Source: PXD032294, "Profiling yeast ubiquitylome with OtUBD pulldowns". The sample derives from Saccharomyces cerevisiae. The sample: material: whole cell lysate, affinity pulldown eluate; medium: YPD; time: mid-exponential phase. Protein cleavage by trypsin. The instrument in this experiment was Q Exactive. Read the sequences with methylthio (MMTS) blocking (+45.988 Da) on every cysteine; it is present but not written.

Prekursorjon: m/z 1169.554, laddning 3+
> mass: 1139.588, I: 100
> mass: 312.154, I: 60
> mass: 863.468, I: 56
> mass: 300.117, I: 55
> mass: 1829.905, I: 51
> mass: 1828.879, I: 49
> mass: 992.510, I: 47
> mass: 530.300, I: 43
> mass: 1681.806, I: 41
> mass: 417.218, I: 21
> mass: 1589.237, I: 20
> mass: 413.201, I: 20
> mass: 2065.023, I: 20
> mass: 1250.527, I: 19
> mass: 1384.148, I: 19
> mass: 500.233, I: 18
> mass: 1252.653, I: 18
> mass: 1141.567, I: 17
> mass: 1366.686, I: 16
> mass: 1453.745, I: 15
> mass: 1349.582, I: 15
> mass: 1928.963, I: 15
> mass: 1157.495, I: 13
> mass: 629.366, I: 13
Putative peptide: DTIPSDLSSDTFYHVFGGNSNIFESFVIQNR, good
Elemental formula: C157H228N40O52
Monoisotopic mass: 3505.6426 Da
Share of listed intensity explained: 80%
From protein: DNA polymerase alpha catalytic subunit A (POL1, P13382)
Precursor neutral mass: 3505.640 Da
Fragment assignments: y3 = 417.218, y4 = 530.300, y5 = 629.366, y7 = 863.468, y8 = 992.510, y9 = 1139.588, y10 = 1252.653, y11 = 1366.686, y12 = 1453.745, y15 = 1681.806, y16 = 1828.879, y18 = 2065.023, y28(2+) = 1589.237, b3-18 = 312.154, int(PSD) = 300.117, int(IPSD) = 413.201, int(PSDLS) = 500.233